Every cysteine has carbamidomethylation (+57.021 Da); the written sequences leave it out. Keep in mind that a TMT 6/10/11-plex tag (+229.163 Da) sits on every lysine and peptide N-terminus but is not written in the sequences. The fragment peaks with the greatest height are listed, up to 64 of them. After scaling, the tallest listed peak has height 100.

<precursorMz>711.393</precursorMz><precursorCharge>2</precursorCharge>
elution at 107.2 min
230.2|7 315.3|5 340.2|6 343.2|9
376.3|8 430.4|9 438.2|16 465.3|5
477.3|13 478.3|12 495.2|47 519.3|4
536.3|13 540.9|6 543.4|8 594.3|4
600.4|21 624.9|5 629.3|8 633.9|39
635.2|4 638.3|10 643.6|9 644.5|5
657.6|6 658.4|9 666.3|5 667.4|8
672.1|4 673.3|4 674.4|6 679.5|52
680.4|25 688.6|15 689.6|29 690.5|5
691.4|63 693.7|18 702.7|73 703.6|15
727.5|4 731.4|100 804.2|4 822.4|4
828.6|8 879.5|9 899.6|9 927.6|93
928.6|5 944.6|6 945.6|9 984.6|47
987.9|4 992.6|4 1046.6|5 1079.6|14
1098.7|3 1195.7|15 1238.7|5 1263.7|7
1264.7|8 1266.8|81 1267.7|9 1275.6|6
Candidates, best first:
1) ISLGMPVGPNAH: secure
Molecular formula: C60[13C]4H105N16[15N]O17S; Calculated mass: 1420.7700 Da; Cleavages seen: 10 of 11; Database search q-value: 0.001; Source protein: Splicing factor 3B subunit 2 (SF3B2, Q13435); Species: Homo sapiens; Neutral mass: 1420.771 Da; Cleavage: one end was not made by the enzyme; Residues the ladder does not order: P9-N10
Peak labels:
- y4, 438.2
- y5, 495.2
- y6, 594.3
- y7, 691.4
- y8, 822.4
- y9, 879.5
- y10, 992.6
- y11, 1079.6
- b1, 343.2
- b2, 430.4
- b3, 543.4
- b4, 600.4
- b5, 731.4
- b6, 828.6
- b7, 927.6
- b8, 984.6
- b10, 1195.7
- b11, 1266.8
- y5-H2O, 477.3
- y7-NH3, 674.4
- a1, 315.3
- a7, 899.6
- a11, 1238.7
- parent-H2O++, 702.7
- b7 iso1, 928.6
- b11 iso1, 1267.7

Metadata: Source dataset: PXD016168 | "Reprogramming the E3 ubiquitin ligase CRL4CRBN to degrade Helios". Sampled organism(s): Homo sapiens. Sample conditions: run type: fraction series; strain: Jurkat; material: cells; health: T-cell acute lymphoblastic leukemia cell line; time: 4 hours; tmt channels: vehicle (DMSO) x3, ALV1 1 µM, ALV2 1 µM; fraction: 10. Digestion of the proteins employed trypsin. Instrument: Orbitrap Fusion Lumos (fragmentation by CID). Fragment masses are of low resolution, good to about 0.5 m/z.